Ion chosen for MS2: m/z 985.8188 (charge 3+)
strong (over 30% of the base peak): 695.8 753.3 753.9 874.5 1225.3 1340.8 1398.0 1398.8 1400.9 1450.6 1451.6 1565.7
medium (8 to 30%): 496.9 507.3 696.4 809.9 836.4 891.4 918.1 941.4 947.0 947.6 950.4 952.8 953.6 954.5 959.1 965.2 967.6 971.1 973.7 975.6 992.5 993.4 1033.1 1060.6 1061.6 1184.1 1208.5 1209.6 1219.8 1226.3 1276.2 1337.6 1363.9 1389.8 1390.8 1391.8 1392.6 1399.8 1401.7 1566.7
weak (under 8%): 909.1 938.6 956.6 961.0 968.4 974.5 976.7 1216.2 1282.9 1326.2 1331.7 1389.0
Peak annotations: 891.4: y9 | 1208.5: y12 +SET | 1337.6: y13 +E | 1450.6: y14 +I | 1565.7: y15 +D | 1060.6: y20^2 | 1225.3: y23^2 +ISE | 1282.9: y24^2 +D | 507.3: b2 +[TMTpro]-SD | 836.4: b5 +ISE | 1390.8: b10 | 695.8: b10^2 | 753.3: b11^2 +D | 809.9: b12^2 +I | 874.5: b13^2 +E | 918.1: b14^2 +S | 1033.1: b16^2 +ET | 1184.1: b20^2 | 1219.8: b21^2 +A | 1276.2: b22^2 +L | 1340.8: b23^2 +E | 1216.2: y23-H2O^2 | 909.1: b14-H2O^2 | 1331.7: b23-H2O^2 | 496.9: b6^2 or y10^2 | 992.5: y10 or b6 | 1209.6: y12+i | 1451.6: y14+i | 1566.7: y15+i
Best match: [TMTpro]-SDISERPSVDDIESETGSTGALETR
Confidence: near certain
Share of listed intensity explained: 57% | Bond coverage: 13 of 24 | Protein match: Phospholipid transfer protein C2CD2L (C2CD2L, O14523)

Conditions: The specimen is from Homo sapiens. Experimental condition: strain: neuroblastoma cell line expressing inducible ALK-BirA*; material: cells; extract: streptavidin pull-down of biotinylated proteins. Protease for the digest: trypsin. Spectra were recorded on Orbitrap Fusion Lumos using CID fragmentation. MS2 resolution: low (0.5 m/z tolerance).